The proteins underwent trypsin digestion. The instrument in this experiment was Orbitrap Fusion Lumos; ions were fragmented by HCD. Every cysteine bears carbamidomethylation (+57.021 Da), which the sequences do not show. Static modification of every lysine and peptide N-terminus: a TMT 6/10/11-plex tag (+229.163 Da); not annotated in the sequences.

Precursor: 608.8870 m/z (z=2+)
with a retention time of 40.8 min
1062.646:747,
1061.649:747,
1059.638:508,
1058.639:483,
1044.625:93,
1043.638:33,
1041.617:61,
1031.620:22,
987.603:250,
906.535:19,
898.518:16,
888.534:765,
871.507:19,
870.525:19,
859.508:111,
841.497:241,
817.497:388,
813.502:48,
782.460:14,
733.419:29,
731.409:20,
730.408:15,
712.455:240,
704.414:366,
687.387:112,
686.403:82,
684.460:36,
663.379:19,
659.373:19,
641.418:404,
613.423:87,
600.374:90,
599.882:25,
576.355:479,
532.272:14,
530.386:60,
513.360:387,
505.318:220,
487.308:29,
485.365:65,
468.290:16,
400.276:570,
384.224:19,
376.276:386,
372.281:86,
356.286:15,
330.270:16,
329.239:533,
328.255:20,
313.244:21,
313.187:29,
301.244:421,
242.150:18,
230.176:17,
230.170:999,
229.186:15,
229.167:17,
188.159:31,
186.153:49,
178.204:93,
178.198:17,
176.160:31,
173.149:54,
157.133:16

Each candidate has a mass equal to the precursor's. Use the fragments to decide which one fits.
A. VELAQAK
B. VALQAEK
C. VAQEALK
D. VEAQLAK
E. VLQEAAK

B fits best. Number of matched b and y ions: 4 for A, 12 for B, 6 for C, 4 for D and 4 for E.

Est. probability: 99%
Fragment assignments:
- intact tag, 230.170
- int(LQ), 242.150
- a1, 301.244
- int(ALQ), 313.187
- b1, 329.239
- a2, 372.281
- y1, 376.276
- int(ALQA), 384.224
- b2, 400.276
- a3, 485.365
- y2-H2O, 487.308
- y2, 505.318
- b3, 513.360
- y3, 576.355
- precursor-H2O 2+, 599.882
- precursor-NH3 2+, 600.374
- a4, 613.423
- b4, 641.418
- a5, 684.460
- y4-H2O, 686.403
- y4-NH3, 687.387
- y4, 704.414
- b5, 712.455
- a6, 813.502
- y5, 817.497
- b6, 841.497
- y6-H2O, 870.525
- y6-NH3, 871.507
- y6, 888.534